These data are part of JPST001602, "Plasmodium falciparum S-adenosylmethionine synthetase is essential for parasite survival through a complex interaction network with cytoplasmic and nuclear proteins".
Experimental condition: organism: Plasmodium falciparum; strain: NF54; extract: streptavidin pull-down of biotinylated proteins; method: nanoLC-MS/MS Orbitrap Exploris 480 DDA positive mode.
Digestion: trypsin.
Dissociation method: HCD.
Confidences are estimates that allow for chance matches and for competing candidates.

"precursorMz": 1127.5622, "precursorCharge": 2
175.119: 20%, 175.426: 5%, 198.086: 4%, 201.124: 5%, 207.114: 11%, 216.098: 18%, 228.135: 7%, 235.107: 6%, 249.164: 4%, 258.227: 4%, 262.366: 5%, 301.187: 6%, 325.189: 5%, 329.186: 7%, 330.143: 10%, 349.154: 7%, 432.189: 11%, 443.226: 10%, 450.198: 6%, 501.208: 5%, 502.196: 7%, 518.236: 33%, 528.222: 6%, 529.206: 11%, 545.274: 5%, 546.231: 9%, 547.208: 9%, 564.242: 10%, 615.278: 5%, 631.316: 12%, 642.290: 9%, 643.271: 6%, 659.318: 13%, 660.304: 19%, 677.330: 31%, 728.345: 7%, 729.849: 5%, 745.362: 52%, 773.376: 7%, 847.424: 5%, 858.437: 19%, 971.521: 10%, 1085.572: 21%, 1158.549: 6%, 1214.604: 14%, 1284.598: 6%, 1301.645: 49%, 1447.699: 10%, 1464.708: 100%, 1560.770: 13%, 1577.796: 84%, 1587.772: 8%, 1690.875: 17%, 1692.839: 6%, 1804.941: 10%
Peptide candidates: {"SFNTNIIYSENLININNDR": "99%"}
Mods: none | Mass error: +3.2 ppm | Explained intensity: 83% | Bond coverage: 15 of 18 | Measured neutral mass: 2253.110 Da | Order not fixed by the main ion series: S1-F2, N16-D18
Fragment assignments: 175.119 y1, 198.086 int. NT-H2O, 207.114 a2, 216.098 int. NT, 228.135 int. NI, 235.107 b2, 330.143 int. NTN, 349.154 b3, 432.189 b4-H2O, 443.226 int. NTNI, 450.198 b4, 501.208 y4-NH3, 518.236 y4, 546.231 b5-H2O, 547.208 b5-NH3, 564.242 b5, 631.316 y5, 659.318 b6-H2O, 660.304 b6-NH3, 677.330 b6, 745.362 y6, 773.376 b7-NH3, 858.437 y7, 971.521 y8, 1085.572 y9, 1214.604 y10, 1301.645 y11, 1447.699 y12-NH3, 1464.708 y12, 1560.770 y13-NH3, 1577.796 y13, 1690.875 y14, 1804.941 y15